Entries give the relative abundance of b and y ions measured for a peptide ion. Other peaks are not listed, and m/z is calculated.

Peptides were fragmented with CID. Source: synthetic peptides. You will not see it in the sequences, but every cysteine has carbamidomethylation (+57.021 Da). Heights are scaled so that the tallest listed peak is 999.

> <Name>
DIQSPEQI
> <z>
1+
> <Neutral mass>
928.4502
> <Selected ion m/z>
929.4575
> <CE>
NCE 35
      m/z intensity       ion
-----------------------------
  357.177        20        b3
  389.203        20        y3
  444.209       100        b4
  486.256       999        y4
  573.288       659        y5
  670.304       170        b6
  701.346       370        y6
  798.363       749        b7
  814.430        30        y7

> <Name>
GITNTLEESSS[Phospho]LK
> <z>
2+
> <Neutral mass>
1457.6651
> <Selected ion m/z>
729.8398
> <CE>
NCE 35
      m/z intensity       ion
-----------------------------
  260.197        60        y2
  272.160        90        b3
  386.203        60        b4
  427.195       190        y3
  486.718        30      y8^2
  487.251       170        b5
  514.227       120        y4
  537.242        30      y9^2
  594.263        60     y10^2
  600.335       210        b6
  601.259       450        y5
  644.787       999     y11^2
  701.329       170     y12^2
  858.420       110        b8
  859.344       470        y7
  945.452       130        b9
  972.429       470        y8
 1032.484        60       b10
 1073.476       300        y9
 1187.519       180       y10
 1199.483        20       b11
 1288.567       100       y11
 1312.567        30       b12

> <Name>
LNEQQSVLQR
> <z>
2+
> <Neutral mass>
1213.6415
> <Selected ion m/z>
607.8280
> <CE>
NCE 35
      m/z intensity       ion
-----------------------------
  175.119        50        y1
  228.134       170        b2
  303.178       310        y2
  357.177       150        b3
  365.714        20      y6^2
  416.262       999        y3
  429.743        20      y7^2
  485.235       200        b4
  494.265        90      y8^2
  515.330       240        y4
  551.286       160      y9^2
  602.362       619        y5
  613.294        20        b5
  700.326        60        b6
  730.421       509        y6
  799.394       260        b7
  858.479       390        y7
  912.479       110        b8
  987.522       460        y8
 1040.537       140        b9

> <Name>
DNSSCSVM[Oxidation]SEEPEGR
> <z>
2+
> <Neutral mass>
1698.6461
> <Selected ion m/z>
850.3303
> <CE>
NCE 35
      m/z intensity       ion
-----------------------------
  404.141        60        b4
  458.236       999        y4
  475.698        10      y8^2
  525.232        10      y9^2
  564.172        20        b5
  587.278       829        y5
  648.763        40     y11^2
  692.279       290     y12^2
  716.321       190        y6
  735.795       380     y13^2
  750.272        50        b7
  792.817        40     y14^2
  803.353       539        y7
  897.308        90        b8
  950.388       599        y8
  984.340        20        b9
 1049.457       100        y9
 1113.382       300       b10
 1136.489       320       y10
 1242.425       589       b11
 1296.520       160       y11
 1339.478        10       b12
 1383.552        80       y12
 1468.520       120       b13
 1470.583        50       y13

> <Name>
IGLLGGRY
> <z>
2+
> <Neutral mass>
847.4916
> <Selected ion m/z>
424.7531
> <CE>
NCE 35
      m/z intensity       ion
-----------------------------
  171.113        60        b2
  182.081        70        y1
  283.158        10      y5^2
  284.197       360        b3
  334.216        90      b7^2
  339.700       150      y6^2
  368.211        20      y7^2
  395.204       120        y3
  397.281       360        b4
  452.225       999        y4
  454.302        60        b5
  565.309       460        y5
  667.425       100        b7
  678.393       120        y6
  735.415       120        y7